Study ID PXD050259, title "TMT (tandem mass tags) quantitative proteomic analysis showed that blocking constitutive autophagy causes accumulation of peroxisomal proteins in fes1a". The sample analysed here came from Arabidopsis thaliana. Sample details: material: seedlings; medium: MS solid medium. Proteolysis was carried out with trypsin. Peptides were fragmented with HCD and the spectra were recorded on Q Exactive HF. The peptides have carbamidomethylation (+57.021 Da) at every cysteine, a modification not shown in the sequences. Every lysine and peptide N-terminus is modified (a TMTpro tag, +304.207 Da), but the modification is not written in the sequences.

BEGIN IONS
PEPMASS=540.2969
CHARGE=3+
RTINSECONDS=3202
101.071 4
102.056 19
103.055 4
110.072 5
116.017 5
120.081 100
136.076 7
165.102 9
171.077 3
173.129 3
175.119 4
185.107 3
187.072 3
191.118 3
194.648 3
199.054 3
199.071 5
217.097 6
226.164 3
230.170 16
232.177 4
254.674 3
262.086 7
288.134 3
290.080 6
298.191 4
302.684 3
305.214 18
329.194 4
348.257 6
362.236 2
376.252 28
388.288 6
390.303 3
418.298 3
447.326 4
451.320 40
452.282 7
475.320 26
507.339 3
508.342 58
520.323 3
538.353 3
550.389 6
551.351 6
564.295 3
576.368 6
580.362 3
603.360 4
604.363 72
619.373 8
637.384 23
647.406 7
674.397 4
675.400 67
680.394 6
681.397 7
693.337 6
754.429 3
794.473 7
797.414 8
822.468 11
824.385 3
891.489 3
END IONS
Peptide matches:
#1 AVEAFCEGK (secure, 99%)
Elemental formula: C59[13C]14H117N13[15N]4O21S; Intensity explained: 74%; Backbone bonds with an ion: 8 of 8; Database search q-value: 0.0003; Precursor neutral mass: 1617.869 Da; Order not fixed by the main ion series: none
Fragment assignments: 102.056 (immonium E), 120.081 (immonium F), 187.072 (EG internal), 226.164 (y1 2+), 254.674 (y2 2+), 262.086 (CE-CO internal), 290.080 (CE internal), 305.214 (whole tag), 348.257 (a1), 376.252 (b1), 447.326 (a2), 451.320 (y1), 475.320 (b2), 508.342 (y2), 576.368 (a3), 604.363 (b3), 619.373 (y3-H2O), 637.384 (y3), 647.406 (a4), 675.400 (b4), 794.473 (a5), 797.414 (y4), 822.468 (b5)